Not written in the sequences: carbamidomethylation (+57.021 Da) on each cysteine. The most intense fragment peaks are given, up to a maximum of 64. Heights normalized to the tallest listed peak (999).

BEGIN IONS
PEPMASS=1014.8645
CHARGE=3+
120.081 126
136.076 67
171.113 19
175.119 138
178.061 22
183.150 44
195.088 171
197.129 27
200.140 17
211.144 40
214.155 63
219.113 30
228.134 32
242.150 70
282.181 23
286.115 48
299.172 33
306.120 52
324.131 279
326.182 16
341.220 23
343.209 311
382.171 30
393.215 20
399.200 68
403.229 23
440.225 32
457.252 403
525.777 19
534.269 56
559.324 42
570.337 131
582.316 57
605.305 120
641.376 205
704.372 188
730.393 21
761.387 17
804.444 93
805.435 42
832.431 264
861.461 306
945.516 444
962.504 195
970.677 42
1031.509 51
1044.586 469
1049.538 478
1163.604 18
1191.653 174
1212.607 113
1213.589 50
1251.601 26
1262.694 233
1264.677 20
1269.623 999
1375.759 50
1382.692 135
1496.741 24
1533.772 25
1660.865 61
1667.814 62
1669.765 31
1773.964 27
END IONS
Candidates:
1. GHEPLAVGALVFAIGNNIGYSTGYAINPAR (confident)
Molecular formula: C138H212N38O40
Explained intensity: 89%
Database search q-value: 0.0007
Peak assignments:
ion	m/z
imm F	120.081
imm Y	136.076
AV internal	171.113
y1	175.119
PL-28 internal	183.150
b2	195.088
NI-28 internal	200.140
PL internal	211.144
FA internal	219.113
NI internal	228.134
GAL internal	242.150
PLA internal	282.181
GNN internal	286.115
AIN internal	299.172
b3-18	306.120
b3	324.131
y3-17	326.182
LAVG internal	341.220
y3	343.209
IGNN internal	399.200
y4-17	440.225
y4	457.252
b5	534.269
y5	570.337
b6	605.305
y6	641.376
b7	704.372
b8	761.387
y7	804.444
b9	832.431
y8	861.461
b10	945.516
y9	962.504
b11	1044.586
y10	1049.538
b12	1191.653
y11	1212.607
y12-18	1251.601
b13	1262.694
y12	1269.623
y14	1496.741
y16	1667.814
b18	1773.964

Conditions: The sample comes from Trypanosoma brucei. Conditions of this sample: material: cells; time: bloodstream form. Peptides were generated by digestion with trypsin. Analysis was carried out on Q Exactive. Note that fragments of known charge are reported as if singly charged.